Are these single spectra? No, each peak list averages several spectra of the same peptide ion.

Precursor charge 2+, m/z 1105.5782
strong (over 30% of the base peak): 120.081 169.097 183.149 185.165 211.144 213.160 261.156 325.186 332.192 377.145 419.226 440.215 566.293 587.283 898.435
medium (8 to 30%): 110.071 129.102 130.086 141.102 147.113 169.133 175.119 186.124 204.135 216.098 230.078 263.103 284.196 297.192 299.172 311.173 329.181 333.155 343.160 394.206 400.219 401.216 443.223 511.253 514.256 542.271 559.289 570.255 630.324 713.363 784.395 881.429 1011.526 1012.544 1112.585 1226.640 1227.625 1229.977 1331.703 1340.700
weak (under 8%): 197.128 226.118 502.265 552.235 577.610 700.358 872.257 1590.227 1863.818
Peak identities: 147.113 y1; 204.135 y2; 261.156 y3; 332.192 y4; 419.226 y5; 566.293 y6; 713.363 y7; 784.395 y8; 898.435 y9; 1011.526 y10; 1112.585 y11; 1340.700 y13; 213.160 b2; 284.196 b3; 129.102 y1-H2O; 130.086 y1-NH3; 186.124 y2-H2O; 401.216 y5-H2O; 881.429 y9-NH3; 185.165 a2; 141.102 internal-AP-CO; 169.097 internal-AP; 183.149 internal-PI-CO; 211.144 internal-PI; 216.098 internal-SAG; 230.078 internal-ND; 263.103 internal-DF; 299.172 internal-LNA; 311.173 internal-TLN-H2O; 325.186 internal-PIN; 329.181 internal-TLN; 333.155 internal-NAF; 343.160 internal-IND; 377.145 internal-NDF; 400.219 internal-TLNA; 440.215 internal-PIND; 587.283 internal-PINDF; 700.358 internal-PINDFI; 120.081 imm(F); 1012.544 y10 13C
Putative peptide: VLAPINDFIN[Deamidated]TLNAFFSAGGK
Certainty: fairly high
Other contenders: VLAPIN[Deamidated]DFINTLNAFFSAGGK (very low)
These differ only in where the modification sits.
Explained intensity: 82%; Backbone bonds with an ion: 14 of 20; Source protein: Shikimate dehydrogenase (NADP(+)) (aroE, P15770); Residues: 36-56

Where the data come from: The sample was sourced from Escherichia coli. Fragmentation technique: HCD.